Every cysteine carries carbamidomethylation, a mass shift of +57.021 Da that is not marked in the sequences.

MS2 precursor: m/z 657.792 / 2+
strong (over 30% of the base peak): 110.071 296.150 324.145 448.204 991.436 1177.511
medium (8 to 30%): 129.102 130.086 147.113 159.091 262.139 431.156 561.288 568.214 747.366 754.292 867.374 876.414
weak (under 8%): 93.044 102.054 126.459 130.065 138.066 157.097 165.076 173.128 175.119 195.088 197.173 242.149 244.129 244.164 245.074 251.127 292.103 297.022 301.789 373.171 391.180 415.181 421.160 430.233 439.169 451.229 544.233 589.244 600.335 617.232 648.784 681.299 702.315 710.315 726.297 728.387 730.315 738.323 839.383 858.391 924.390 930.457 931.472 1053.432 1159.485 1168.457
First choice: HWDEWLGEDK
Probability correct: 0.99
Modified residues: none
Monoisotopic mass: 1313.5677 Da
Bond coverage: 9 of 9
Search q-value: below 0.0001
Neutral mass: 1313.569 Da
Annotation: 110.071: H immonium; 1177.511: y9; 991.436: y8; 324.145: b2; 448.204: y4; 296.150: a2; 262.139: y2; 129.102: y1-H2O; 147.113: y1; 561.288: y5; 867.374: b6; 159.091: W immonium; 876.414: y7; 431.156: internal WDE; 754.292: b5; 747.366: y6; 568.214: b4; 130.086: y1-NH3; 726.297: a5; 648.784: precursor-H2O²⁺; 1053.432: b8; 924.390: b7; 421.160: b3-H2O; 1168.457: b9; 373.171: y3-H2O; 858.391: y7-H2O; 439.169: b3; 244.129: y2-H2O; 391.180: y3; 839.383: a6; 102.054: E immonium; 617.232: internal WDEW; 415.181: internal LGED; 1159.485: y9-H2O; 245.074: internal DE

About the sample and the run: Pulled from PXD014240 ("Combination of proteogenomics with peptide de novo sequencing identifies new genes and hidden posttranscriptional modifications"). In terms of species, the sample is from Sordaria macrospora. Experimental condition: strain: R19027 (wild type); genotype: wild type; genome: PRJNA391581; material: mycelium; time: 7 days; medium: BMM liquid medium; method: trypsin digestion, pH 8. The proteins were cleaved with trypsin.